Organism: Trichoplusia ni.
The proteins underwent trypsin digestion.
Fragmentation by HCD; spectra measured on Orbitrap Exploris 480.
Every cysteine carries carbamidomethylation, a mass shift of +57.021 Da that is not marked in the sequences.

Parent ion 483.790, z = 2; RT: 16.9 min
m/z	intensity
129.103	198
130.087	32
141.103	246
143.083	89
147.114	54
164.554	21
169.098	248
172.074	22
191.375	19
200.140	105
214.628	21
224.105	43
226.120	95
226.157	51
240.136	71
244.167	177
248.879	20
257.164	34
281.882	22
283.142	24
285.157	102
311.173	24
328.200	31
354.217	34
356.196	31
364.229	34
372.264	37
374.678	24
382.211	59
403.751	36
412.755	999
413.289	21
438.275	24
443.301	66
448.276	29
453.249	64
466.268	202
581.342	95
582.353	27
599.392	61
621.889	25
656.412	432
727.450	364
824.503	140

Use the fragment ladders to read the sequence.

Since the precursor at m/z 483.790 has charge 2+, its neutral mass is 965.565 Da.

y ions in order from the C-terminus, measured from water plus a proton (19.018):
y1 147.114: +128.096 = K
y2 244.167: +97.053 = P
y3 372.264: +128.097 = K
y4 443.301: +71.037 = A
y? 599.392: +156.091 = a gap, perhaps R, or G + V
y? 656.412: +57.020 = G
y? 727.450: +71.038 = A
y? 824.503: +97.053 = P
Remaining mass between the last y ion and MH+: 142.07 = tentatively A + A

b series, N-terminal end first, starting from the mass of a proton (1.007):
b2 143.083: +142.076 = tentatively A + A
b3 240.136: +97.053 = P
b4 311.173: +71.037 = A

Together the steps give [gap 142.076]PAG[gap 156.091]AKPK, with each open stretch written as its mass.

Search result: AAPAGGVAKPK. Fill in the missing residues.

The gap of 142.076 is AA, calculated 142.074.
The gap of 156.091 is GV, calculated 156.090.
Its calculated mass is 965.566 Da, and the precursor gives 965.565.

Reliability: 99%
Ion assignments: 129.103 y1-H2O, 130.087 y1-NH3, 141.103 AP-CO internal, 143.083 b2, 147.114 y1, 169.098 AP internal, 200.140 AK internal, 226.120 PAG internal, 226.157 y2-H2O, 240.136 b3, 244.167 y2, 283.142 PAGG internal, 285.157 AGGV internal, 311.173 b4, 364.229 y8^2, 372.264 y3, 382.211 PAGGV internal, 412.755 y9^2, 443.301 y4, 448.276 y10^2, 453.249 PAGGVA internal, 599.392 y6, 656.412 y7, 727.450 y8, 824.503 y9